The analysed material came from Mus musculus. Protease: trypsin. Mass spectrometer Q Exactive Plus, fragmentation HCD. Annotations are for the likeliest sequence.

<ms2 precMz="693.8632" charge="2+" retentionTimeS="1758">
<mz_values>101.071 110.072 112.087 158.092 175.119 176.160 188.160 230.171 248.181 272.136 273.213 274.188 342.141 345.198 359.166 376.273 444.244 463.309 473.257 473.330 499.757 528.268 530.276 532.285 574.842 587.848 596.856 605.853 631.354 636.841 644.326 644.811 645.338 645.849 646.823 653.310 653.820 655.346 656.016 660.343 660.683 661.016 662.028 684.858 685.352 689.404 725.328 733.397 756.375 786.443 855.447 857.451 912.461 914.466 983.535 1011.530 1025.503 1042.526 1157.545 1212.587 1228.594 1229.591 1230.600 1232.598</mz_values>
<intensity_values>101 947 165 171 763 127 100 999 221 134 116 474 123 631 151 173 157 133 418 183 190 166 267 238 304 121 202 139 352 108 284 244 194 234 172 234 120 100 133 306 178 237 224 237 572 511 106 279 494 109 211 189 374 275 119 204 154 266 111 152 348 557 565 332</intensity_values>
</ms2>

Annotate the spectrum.
175.119: y1+
532.285: y5+
631.354: y6+
857.451: y8+
914.466: y9+
1042.526: y10+
345.198: b1+
473.257: b2+
530.276: b3+
756.375: b5+
855.447: b6+
912.461: b7+
1011.530: b8+
158.092: y1-NH3+
272.136: y2-NH3+
359.166: y3-NH3+
1025.503: y10-NH3+
983.535: a8+
684.858: precursor-H2O++
685.352: precursor-NH3++
101.071: imm(Q)
112.087: imm(R-NH3)
230.171: whole tag

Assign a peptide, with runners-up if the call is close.
[+229.1629]-DQGPEVGVSNR, secure, 99%